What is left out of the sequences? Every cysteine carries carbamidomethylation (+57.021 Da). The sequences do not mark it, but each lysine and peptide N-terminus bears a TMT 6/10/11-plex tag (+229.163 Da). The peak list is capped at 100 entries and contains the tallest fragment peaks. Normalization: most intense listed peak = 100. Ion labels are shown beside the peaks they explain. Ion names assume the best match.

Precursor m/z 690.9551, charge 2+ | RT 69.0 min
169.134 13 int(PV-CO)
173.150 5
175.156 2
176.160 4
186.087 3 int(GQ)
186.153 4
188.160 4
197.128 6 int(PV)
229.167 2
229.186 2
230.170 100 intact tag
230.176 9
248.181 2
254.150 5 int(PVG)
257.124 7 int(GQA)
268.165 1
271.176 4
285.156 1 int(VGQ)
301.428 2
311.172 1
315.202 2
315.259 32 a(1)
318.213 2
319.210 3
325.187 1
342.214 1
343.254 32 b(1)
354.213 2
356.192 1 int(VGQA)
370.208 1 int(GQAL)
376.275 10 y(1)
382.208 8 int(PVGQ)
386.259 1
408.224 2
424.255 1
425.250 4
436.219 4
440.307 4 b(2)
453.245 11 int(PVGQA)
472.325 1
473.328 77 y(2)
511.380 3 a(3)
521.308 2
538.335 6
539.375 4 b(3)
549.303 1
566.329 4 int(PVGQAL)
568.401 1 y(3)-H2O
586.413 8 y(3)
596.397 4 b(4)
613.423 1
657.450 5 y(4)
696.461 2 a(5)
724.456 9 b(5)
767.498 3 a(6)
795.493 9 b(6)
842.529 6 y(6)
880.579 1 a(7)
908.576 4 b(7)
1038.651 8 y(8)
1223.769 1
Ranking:
1. LPVGQALPK, very strong
Formula: C59[13C]8H115N13[15N]2O15 | Error: +3.6 ppm | Bond coverage: 8 of 8 | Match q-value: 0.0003 | Protein's organism: Mus musculus | Measured neutral mass: 1379.896 Da

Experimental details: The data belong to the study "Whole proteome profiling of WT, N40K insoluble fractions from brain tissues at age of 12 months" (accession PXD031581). The sample material stems from Mus musculus. Recorded for this sample: run type: fraction series; material: hippocampus; time: 12 months of age; extract: RIPA-insoluble fraction (8 M urea, 2% SDS); tmt mix: wild type and N40K transgenic; fraction: 29. The proteins were cleaved with trypsin. The measurements used Q Exactive HF as the mass spectrometer and HCD for fragmentation.